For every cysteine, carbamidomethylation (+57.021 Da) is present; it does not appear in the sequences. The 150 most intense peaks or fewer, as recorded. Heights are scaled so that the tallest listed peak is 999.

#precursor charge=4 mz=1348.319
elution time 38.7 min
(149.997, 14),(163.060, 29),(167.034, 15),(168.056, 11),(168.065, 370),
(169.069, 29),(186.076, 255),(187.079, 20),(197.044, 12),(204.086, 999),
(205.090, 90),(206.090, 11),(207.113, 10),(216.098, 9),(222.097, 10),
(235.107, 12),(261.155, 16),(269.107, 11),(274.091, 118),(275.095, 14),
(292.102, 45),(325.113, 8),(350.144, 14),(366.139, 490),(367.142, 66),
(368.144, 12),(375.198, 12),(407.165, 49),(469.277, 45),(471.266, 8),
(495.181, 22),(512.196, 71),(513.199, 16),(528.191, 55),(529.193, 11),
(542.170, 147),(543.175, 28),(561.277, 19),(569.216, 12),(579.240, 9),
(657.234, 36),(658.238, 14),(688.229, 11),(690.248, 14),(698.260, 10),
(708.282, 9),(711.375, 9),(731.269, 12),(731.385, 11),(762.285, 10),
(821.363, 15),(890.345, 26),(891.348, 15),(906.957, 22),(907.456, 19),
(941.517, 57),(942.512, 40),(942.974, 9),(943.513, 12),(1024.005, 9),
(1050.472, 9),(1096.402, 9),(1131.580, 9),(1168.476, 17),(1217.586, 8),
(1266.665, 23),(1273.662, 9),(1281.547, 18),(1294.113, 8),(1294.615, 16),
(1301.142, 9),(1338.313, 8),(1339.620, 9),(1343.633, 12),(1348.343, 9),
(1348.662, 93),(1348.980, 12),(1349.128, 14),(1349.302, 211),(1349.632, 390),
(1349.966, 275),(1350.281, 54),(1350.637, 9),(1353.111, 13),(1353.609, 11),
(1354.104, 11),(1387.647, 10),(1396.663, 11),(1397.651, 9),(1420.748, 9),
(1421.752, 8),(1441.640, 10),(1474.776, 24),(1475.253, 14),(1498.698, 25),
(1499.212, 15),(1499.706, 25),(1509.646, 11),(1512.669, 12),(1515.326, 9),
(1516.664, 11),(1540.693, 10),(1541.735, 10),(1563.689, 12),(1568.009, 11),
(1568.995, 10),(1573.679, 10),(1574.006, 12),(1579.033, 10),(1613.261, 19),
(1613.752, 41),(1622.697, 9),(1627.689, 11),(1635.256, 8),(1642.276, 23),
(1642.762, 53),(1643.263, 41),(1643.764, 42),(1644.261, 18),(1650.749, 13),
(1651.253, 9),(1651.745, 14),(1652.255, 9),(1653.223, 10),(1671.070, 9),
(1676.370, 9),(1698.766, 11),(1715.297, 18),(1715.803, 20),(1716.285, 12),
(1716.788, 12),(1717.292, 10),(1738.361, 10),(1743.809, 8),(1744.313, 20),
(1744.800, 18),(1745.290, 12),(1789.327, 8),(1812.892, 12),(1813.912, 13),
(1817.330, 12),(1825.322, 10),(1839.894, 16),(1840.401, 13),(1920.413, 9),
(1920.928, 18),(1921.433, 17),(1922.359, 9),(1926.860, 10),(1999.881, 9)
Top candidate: not identified

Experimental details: Proteins were digested with trypsin. Fragmentation was carried out by HCD.